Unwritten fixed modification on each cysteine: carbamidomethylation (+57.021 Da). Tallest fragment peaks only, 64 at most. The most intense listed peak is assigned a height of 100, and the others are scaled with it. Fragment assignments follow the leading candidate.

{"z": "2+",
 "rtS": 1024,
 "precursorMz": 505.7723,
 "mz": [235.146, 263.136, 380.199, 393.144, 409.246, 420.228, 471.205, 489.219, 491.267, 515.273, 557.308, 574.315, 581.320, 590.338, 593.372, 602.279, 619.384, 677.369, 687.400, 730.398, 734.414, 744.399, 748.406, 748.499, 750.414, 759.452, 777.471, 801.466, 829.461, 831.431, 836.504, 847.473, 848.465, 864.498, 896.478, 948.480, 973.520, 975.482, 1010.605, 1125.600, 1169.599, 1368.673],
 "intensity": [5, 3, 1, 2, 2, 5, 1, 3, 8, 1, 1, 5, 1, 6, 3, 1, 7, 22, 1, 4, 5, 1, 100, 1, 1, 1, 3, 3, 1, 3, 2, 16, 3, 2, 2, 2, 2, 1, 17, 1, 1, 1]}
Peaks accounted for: 235.15: a(2) | 263.14: b(2) | 420.23: y(3) | 491.27: y(4) | 590.34: y(5) | 677.37: y(6) | 730.40: y(7)-H2O | 748.41: y(7) | 829.46: y(8)-H2O | 847.47: y(8)
Candidate: YVASVACLK (confidence 0.99)
Mods: only the fixed ones | Elemental formula: C45H75N11O13S | Explained intensity: 68% | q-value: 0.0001
Likely also present: YNDPIYVK, charge 2, m/z 506.26; its peaks: 393.14: b(3) | 409.25: y(3) | 619.38: y(5) | 734.41: y(6)

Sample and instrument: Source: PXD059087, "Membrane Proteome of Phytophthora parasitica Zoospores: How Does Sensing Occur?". The specimen is from Phytophthora nicotianae. Recorded for this sample: material: zoospore flagella membrane fraction; time: zoospore stage; medium: V8 liquid medium, then 2% water agar for 7 days, zoospores released in water; extract: membrane-enriched (Mem-PER), SDS-PAGE gel band in-gel tryptic digest. Peptides were produced with trypsin as the protease. Source instrument: timsTOF Pro.